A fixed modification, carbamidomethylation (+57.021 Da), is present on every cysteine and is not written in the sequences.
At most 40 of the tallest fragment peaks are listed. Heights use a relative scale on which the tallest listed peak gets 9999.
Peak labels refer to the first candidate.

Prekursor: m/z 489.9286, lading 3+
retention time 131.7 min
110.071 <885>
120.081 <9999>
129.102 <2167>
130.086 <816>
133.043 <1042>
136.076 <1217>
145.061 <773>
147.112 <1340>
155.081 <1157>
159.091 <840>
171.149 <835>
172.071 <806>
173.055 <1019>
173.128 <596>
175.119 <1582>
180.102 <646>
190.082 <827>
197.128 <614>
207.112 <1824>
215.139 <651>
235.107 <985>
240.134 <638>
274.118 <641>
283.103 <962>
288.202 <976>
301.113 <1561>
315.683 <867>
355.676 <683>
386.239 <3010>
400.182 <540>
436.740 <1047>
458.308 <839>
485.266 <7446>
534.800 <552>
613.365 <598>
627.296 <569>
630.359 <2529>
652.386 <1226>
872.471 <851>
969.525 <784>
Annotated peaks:
ion	m/z
y9^2	485.266
y1	175.119
b3	301.113
y6	652.386
imm Y	136.076
y8^2	436.740
b2	173.055
y2	288.202
b3-H2O	283.103
imm H	110.071
y8	872.471
y4	458.308
y9	969.525
a2	145.061
y10^2	534.800
b4	400.182
Proposed peptide: N(deam)GQVVPGYGHAVLR
Chance of being right: 98%
Chemical formula: C65H102N20O19
Calculated monoisotopic mass: 1466.7630 Da
Mass error: +0.7 ppm
Matched intensity: 39%
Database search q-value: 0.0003
Precursor neutral mass: 1466.764 Da
Order not shown by the fragments: N1-G2, G7-Y8, G9-H10, A11-V12

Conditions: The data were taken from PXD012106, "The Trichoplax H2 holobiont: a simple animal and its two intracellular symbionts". The biological source of the sample is Trichoplax sp. H2. The sample: material: whole animals. The digestion used trypsin. Which instrument and fragmentation? Q Exactive and HCD.